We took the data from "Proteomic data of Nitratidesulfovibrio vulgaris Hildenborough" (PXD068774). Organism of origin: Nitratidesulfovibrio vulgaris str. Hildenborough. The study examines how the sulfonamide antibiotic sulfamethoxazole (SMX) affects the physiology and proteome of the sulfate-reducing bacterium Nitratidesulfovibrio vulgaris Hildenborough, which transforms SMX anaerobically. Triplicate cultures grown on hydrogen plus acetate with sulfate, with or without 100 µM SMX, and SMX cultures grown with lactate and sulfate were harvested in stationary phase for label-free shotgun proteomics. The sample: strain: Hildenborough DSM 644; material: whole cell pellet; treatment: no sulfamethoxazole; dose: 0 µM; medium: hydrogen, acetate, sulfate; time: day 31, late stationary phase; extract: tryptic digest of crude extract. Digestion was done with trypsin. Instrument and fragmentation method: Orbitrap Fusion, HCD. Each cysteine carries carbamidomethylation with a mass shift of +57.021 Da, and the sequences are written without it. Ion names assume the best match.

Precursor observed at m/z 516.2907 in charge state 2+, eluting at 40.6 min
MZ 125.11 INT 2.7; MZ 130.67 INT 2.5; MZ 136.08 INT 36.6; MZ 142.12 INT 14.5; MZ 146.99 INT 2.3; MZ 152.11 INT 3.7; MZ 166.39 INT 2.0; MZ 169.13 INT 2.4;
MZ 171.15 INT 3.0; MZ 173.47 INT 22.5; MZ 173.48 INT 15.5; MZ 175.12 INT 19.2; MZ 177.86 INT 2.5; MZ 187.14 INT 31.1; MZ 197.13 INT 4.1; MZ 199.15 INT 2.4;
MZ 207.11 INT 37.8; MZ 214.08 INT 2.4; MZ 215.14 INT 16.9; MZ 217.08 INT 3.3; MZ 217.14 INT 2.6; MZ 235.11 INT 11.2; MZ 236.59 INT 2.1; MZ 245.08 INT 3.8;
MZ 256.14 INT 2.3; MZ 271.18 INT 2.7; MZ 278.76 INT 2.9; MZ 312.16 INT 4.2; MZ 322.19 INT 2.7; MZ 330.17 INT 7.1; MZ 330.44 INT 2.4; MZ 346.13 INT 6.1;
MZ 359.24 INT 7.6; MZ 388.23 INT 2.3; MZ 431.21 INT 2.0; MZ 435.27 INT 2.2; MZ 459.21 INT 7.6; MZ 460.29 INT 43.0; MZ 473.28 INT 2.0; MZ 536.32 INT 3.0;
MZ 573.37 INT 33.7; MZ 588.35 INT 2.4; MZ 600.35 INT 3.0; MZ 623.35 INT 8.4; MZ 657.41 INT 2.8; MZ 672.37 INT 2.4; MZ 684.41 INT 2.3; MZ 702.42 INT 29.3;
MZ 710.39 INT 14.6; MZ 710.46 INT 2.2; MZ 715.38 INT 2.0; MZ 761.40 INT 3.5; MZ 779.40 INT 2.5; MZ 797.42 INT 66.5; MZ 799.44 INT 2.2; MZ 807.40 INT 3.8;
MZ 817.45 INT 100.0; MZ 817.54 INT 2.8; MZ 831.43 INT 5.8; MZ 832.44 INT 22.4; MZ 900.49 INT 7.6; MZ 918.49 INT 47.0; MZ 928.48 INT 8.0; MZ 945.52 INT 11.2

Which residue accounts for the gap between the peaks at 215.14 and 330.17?
Observed 115.03, residue mass 115.03, matched to aspartate (D).

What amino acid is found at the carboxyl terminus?
It is arginine (R).

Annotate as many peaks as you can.
y1 +R (175.12), y3 +AL (359.24), y4 +T (460.29), y5 +I (573.37), y6 +E (702.42), y7 +D (817.45), y8 +T (918.49), b2 +LT (215.14), b3 +D (330.17), b4 +E (459.21), y2-NH3 (271.18), y6-H2O (684.41), y7-H2O (799.44), y8-H2O (900.49), b2-H2O (197.13), b3-H2O (312.16), a2 (187.14), a4 (431.21), internal-TD (217.08), internal-DE (245.08), internal-TDE (346.13)

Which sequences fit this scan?
LTDEITALR
Assignment confidence: confident
Not ruled out: none found
Looks chimeric with: AYSSSTLFR/2 at m/z 516.26, with b2 (235.11), y2 (322.19), y3 (435.27), y4 (536.32), y5 (623.35), y6 (710.39), y7 (797.42)